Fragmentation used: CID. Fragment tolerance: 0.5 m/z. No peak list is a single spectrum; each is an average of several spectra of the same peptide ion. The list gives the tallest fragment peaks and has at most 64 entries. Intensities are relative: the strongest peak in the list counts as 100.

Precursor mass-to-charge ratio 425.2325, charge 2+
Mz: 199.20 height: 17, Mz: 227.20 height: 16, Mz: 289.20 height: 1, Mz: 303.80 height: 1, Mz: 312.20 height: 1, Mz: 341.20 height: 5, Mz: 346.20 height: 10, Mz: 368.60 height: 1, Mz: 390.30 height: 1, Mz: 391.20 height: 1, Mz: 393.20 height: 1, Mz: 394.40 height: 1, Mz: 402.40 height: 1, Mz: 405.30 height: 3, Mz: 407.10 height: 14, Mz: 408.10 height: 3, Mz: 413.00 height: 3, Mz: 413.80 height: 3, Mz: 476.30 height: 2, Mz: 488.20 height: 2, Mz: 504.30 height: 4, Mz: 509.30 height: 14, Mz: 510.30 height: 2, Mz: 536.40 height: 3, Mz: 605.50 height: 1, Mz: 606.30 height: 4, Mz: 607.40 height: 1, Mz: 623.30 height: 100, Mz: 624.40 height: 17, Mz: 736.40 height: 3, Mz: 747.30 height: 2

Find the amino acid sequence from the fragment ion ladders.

At charge 2+, a precursor m/z of 425.2325 gives a neutral mass of 848.450 Da.

Take water plus a proton (19.018) as the start and read the y series from the C-terminus:
y2 289.20: +270.18 = possibly N + R (order not shown)
y3 346.20: +57.00 = G
y4 509.30: +163.10 = Y
y5 623.30: +114.00 = N
y6 736.40: +113.10 = L/I
Going from the last y ion to the whole peptide (MH+): 113.06 = L/I

b series from the N-terminal end, starting value H+ (1.007):
b2 227.20: +226.19 = possibly E + P, or L/I + L/I (order not shown)
b3 341.20: +114.00 = N
b4 504.30: +163.10 = Y
End of the b ladder to MH+ - H2O: 327.15 = a gap, left open

Partial sequence: LLNYG<270.18>. Leu and Ile weigh the same, so both are written L.

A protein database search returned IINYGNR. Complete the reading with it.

Gap 270.18 -> NR (270.144)
The peptide's calculated mass is 848.450 Da.

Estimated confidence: near certain
Peaks accounted for:
mz,ion
199.20,a2
227.20,b2
289.20,y2
341.20,b3
346.20,y3
476.30,a4
504.30,b4
509.30,y4
510.30,y4 M+1
606.30,y5-NH3
607.40,y5-NH3 M+1
623.30,y5
624.40,y5 M+1
736.40,y6